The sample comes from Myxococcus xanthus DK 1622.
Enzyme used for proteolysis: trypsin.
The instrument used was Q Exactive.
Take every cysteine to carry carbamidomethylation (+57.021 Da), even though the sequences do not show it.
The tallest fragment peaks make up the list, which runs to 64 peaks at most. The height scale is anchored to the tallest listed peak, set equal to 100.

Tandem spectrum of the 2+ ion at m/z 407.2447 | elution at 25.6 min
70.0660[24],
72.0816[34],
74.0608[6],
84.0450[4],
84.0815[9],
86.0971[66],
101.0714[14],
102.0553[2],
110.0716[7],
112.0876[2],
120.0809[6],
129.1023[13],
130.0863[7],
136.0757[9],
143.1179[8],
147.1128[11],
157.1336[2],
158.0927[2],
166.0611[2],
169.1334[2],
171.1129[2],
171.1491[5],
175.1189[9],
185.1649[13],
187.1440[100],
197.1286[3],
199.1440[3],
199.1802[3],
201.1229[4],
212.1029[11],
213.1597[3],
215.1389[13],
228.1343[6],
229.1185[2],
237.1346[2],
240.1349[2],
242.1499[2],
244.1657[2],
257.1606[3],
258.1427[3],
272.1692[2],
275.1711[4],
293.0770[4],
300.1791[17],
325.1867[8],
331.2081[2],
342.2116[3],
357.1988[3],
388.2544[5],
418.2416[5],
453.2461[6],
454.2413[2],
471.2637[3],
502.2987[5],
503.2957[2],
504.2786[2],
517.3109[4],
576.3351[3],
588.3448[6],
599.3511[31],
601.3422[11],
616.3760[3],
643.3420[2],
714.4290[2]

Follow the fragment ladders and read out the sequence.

With a charge of 2+, the precursor at m/z 407.2447 amounts to 812.475 Da as a neutral molecule.

Beginning at water plus a proton (19.018), read the y ions from the C-terminus:
y1 147.1128: +128.0950 = K
y2 275.1711: +128.0583 = Q
y3 388.2544: +113.0833 = L/I
y4 502.2987: +114.0443 = N
y5 599.3511: +97.0524 = P
Beyond the last y ion, up to the whole peptide (MH+): 214.13 = a gap that may be L/I + T (this step gives no order)

Reading, N- to C-terminus: <214.13>PNLQK (unresolved stretches are given as masses). L is written for L/I.

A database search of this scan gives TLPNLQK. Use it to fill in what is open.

- TL: calculated 214.132, observed 214.13
Its calculated mass is 812.476 Da, and the precursor gives 812.475.

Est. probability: 99%
Explained peaks: imm(P) at 70.0660; a1 at 74.0608; imm(Q-NH3) at 84.0450; imm(K-NH3) at 84.0815; imm(L/I) at 86.0971; imm(Q) at 101.0714; y1-H2O at 129.1023; y1-NH3 at 130.0863; y1 at 147.1128; a2 at 187.1440; b2-H2O at 197.1286; internal PN at 212.1029; b2 at 215.1389; internal LQ at 242.1499; y2-H2O at 257.1606; y2-NH3 at 258.1427; y2 at 275.1711; y5^2 at 300.1791; internal LPN at 325.1867; y3 at 388.2544; internal PNLQ at 453.2461; y4 at 502.2987; y5 at 599.3511
Further peaks fit a co-eluting peptide: GGLAVSGVR, 2+, precursor 408.24. Ions: y1 at 175.1189; b3 at 228.1343; y3 at 331.2081; y4 at 418.2416; y5 at 517.3109; y6 at 588.3448